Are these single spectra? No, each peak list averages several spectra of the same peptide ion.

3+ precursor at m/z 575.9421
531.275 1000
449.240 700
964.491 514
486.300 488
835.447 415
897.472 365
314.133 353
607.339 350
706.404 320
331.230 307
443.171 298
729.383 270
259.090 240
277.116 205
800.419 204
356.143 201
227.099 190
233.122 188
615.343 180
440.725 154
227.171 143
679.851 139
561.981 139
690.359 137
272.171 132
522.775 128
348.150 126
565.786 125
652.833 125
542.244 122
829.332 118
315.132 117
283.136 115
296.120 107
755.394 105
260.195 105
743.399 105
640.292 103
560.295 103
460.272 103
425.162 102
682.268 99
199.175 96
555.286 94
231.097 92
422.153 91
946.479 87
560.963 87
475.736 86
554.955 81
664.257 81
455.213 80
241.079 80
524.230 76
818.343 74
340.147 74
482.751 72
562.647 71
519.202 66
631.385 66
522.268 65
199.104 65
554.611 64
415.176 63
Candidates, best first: {"EEYPYFPGQEPTLR": "almost certain"}
Modifications: none
Formula: C80H112N18O25
Residues whose order the peaks leave open: P11-R14
Assigned peaks: 449.240: y(8)++; 486.300: y(4); 897.472: y(8); 259.090: b(2); 800.419: y(7); 615.343: y(5); 440.725: y(8)-NH3++; 522.775: y(9)++; 652.833: y(11)++; 829.332: b(6); 315.132: GQE internal; 283.136: PGQ internal; 743.399: y(6); 682.268: b(5); 231.097: a(2); 422.153: b(3); 664.257: b(5)-H2O; 241.079: b(2)-H2O; 519.202: b(4)

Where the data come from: The material is from Zea mays. The experiment used CID for fragmentation.